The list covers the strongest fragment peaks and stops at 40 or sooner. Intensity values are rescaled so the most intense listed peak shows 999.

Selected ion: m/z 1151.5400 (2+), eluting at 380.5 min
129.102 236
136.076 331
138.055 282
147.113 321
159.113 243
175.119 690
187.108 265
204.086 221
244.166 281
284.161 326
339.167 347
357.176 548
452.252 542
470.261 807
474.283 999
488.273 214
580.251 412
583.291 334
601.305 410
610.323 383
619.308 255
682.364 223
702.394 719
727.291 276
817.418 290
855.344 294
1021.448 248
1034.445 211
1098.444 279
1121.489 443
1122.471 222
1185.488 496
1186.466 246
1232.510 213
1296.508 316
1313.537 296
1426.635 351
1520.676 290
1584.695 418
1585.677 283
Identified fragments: y1-H2O = 129.10, y1 = 147.11, a2 = 159.11, b2 = 187.11, b4-H2O = 357.18, b5-H2O = 470.26, b5 = 488.27, y4 = 580.25, b6-H2O = 601.31, b6 = 619.31, y5 = 727.29, y6 = 855.34, y8-CH4SO = 1034.45, y8 = 1098.44, y9-CH4SO = 1121.49, y9 = 1185.49, y10-NH3 = 1296.51, y10 = 1313.54, y11 = 1426.64, y13 = 1584.70
Matches:
  SVSTLMVSALQSGWQM[+15.9949]C[+57.0215]SWK | 99%
Chemical formula: C99H156N26O31S3
Calculated mass: 2301.0592 Da
Mass error: +2.7 ppm
Bond coverage: 12 of 19
Source protein: Sperm acrosome developmental regulator (SPACDR, Q8IZ16)
Protein's organism: Homo sapiens
Neutral mass: 2301.065 Da

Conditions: The sample was sourced from Homo sapiens. The protease here was trypsin. Fragmentation type: HCD.